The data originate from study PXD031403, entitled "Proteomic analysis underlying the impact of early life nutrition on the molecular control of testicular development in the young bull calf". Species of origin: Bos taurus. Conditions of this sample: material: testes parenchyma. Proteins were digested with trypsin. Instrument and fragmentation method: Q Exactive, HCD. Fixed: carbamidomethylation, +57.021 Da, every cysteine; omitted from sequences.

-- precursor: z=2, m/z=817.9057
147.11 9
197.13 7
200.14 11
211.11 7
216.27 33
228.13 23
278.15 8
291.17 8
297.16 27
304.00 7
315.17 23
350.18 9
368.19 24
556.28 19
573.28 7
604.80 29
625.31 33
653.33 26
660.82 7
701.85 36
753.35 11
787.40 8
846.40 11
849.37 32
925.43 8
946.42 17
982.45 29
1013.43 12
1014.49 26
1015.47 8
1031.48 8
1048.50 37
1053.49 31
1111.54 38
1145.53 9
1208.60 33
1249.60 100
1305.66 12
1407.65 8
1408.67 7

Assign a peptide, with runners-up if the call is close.
  LNSAPVAGYEQDVGSK	99%

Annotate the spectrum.
y1 (147.11); internal PV (197.13); a2 (200.14); b2-17 (211.11); b2 (228.13); y3 (291.17); b3-18 (297.16); b3 (315.17); b4-18 (368.19); y12^2 (625.31); y13^2 (660.82); y8 (925.43); y9 (982.45); y10 (1053.49); y12 (1249.60)
Probable second peptide in the scan: AKPPPGGGEQEPPPPPAPQDVEMK (3+, m/z 817.41): y2 (278.15); y7 (846.40); y9 (1014.49); b11 (1048.50); y10 (1111.54); y11 (1208.60)